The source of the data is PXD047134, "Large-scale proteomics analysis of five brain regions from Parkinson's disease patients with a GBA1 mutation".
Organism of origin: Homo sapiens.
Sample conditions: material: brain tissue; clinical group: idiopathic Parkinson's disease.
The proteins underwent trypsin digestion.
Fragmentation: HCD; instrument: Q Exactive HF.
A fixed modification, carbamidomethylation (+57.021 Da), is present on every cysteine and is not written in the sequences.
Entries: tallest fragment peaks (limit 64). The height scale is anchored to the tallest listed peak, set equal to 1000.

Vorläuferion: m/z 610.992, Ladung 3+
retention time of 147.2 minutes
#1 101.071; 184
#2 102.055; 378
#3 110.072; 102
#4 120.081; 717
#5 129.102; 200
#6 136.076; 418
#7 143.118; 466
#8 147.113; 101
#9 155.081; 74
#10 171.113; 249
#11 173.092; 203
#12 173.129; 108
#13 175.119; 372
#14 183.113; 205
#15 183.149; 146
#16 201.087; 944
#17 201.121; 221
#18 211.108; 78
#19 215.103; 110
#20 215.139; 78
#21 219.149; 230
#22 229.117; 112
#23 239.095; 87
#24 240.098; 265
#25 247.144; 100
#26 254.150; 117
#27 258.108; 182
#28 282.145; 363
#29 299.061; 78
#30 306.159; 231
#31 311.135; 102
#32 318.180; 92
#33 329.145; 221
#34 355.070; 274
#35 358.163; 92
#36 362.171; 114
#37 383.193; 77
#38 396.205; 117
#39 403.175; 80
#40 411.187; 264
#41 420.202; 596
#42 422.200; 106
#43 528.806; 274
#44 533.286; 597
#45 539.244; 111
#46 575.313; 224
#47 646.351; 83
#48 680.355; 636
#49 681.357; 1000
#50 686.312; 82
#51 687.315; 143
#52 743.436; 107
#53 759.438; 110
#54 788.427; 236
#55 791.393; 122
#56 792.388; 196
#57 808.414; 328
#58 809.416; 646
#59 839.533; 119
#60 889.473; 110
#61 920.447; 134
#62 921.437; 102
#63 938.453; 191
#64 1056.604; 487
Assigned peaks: {"136.076": "imm(Y)", "102.055": "imm(E)", "175.119": "y1", "788.427": "y8", "575.313": "y5", "215.103": "b2", "889.473": "y9"}
Possible sequences:
  VDPIGPLSYTGGVSELAR (0.90)
Mods: none
Bonds covered: 5 of 17
Taxon: Homo sapiens
Stretches of unproven order: V1-D2, P3-Y9, G11-V13, S14-A17